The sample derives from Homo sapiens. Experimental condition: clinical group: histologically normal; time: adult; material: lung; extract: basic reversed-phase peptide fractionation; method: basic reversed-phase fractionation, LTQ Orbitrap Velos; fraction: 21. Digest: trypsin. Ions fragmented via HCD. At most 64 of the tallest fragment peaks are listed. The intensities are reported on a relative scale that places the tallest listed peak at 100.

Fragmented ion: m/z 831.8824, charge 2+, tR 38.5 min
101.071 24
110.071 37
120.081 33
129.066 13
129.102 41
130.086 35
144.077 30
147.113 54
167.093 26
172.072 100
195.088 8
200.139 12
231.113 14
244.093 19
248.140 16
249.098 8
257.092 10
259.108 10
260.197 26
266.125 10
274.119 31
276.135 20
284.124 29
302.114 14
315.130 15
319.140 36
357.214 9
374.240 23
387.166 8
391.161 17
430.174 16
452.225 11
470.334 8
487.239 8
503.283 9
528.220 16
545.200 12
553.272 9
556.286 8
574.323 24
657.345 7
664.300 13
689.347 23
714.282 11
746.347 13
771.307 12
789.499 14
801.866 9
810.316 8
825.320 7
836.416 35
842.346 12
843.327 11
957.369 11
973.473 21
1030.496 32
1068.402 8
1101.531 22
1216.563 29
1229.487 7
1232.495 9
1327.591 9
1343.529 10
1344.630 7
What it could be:
1. (+43.01)-QFQDAGHFDAENIK, probability 0.99
Elemental formula: C72H103N21O25; Calculated monoisotopic mass: 1661.7434 Da; Precursor mass error: +4.1 ppm; From protein: Spectrin alpha chain, non-erythrocytic 1 (SPTAN1, Q13813); Residues: 743-756; Residues the ladder does not order: none
Peak annotations: y1 (147.113), y2 (260.197), y3 (374.240), y4 (503.283), y5 (574.323), y6 (689.347), y7 (836.416), y8 (973.473), y8++ (487.239), y9 (1030.496), y10 (1101.531), y11 (1216.563), y12 (1344.630), y13++ (746.347), b1 (172.072), b2 (319.140), y1-H2O (129.102), y1-NH3 (130.086), y3-NH3 (357.214), y12-NH3 (1327.591), y12-NH3++ (664.300), b2-NH3 (302.114), b3-NH3 (430.174), b4-NH3 (545.200), b7-NH3 (810.316), a1 (144.077), int. AG (129.066), int. GH-CO (167.093), int. GH (195.088), int. QD (244.093), int. FQ-CO (248.140), int. AGH (266.125), int. FQ (276.135), int. QDA (315.130), int. FQD (391.161), imm(Q) (101.071), imm(H) (110.071), imm(F) (120.081)